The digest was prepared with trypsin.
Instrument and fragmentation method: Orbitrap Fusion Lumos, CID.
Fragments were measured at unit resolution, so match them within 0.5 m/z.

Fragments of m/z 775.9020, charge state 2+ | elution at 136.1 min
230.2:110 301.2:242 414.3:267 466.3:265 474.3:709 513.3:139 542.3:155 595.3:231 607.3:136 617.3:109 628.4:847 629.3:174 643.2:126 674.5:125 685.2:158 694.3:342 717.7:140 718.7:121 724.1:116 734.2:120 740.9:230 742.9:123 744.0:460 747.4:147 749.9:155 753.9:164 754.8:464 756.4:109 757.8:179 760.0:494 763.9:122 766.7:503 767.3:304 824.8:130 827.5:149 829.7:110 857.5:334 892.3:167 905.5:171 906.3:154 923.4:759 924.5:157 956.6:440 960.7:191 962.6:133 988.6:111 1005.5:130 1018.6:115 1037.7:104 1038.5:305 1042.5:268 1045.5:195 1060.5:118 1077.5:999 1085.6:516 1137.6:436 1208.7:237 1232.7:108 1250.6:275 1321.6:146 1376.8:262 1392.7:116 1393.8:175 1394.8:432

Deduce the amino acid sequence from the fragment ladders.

The precursor at m/z 775.9020, charge 2+, has a neutral mass of 1549.789 Da.

y ladder, starting at 19.018 for water plus a proton, read from the C-terminus:
y ion 466.3: +447.3 = an unassigned stretch
y ion 595.3: +129.0 = E
y ion 923.4: +328.1 = an unassigned stretch
y ion 1038.5: +115.1 = D
y ion 1137.6: +99.1 = V
y ion 1250.6: +113.0 = L/I
Interval from the last y ion to the full peptide (MH+): 300.2 = A with the terminal +229.16

Stepping through the b ions from the N-terminus, beginning from a proton (1.007):
b1 301.2: +300.2 = A with the terminal +229.16
b2 414.3: +113.1 = L/I
b3 513.3: +99.0 = V
b4 628.4: +115.1 = D
b5 756.4: +128.0 = Q
b6 827.5: +71.1 = A
b7 956.6: +129.1 = E
b8 1085.6: +129.0 = E
b9 1232.7: +147.1 = F
b11 1376.8: +144.1 = a gap, perhaps G + S
Remaining mass between the last b ion and MH+ - H2O: 156.0 = R

These steps get as far as [+229.1629]-ALVDQAEEF(144.1 Da)R, leaving the gaps open. L = Leu or Ile.

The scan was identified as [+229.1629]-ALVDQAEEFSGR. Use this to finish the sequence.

Gap 144.1 -> SG (144.053)
Peptide mass: 1549.794 Da (calculated).

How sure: very high
Annotated peaks: 301.2 -> b1 | 414.3 -> b2 | 466.3 -> y4 | 513.3 -> b3 | 595.3 -> y5 | 628.4 -> b4 | 629.3 -> b4 M+1 | 756.4 -> b5 | 766.7 -> precursor-H2O++ | 827.5 -> b6 | 905.5 -> y8-H2O | 923.4 -> y8 | 924.5 -> y8 M+1 | 956.6 -> b7 | 1038.5 -> y9 | 1085.6 -> b8 | 1137.6 -> y10 | 1232.7 -> b9 | 1250.6 -> y11 | 1376.8 -> b11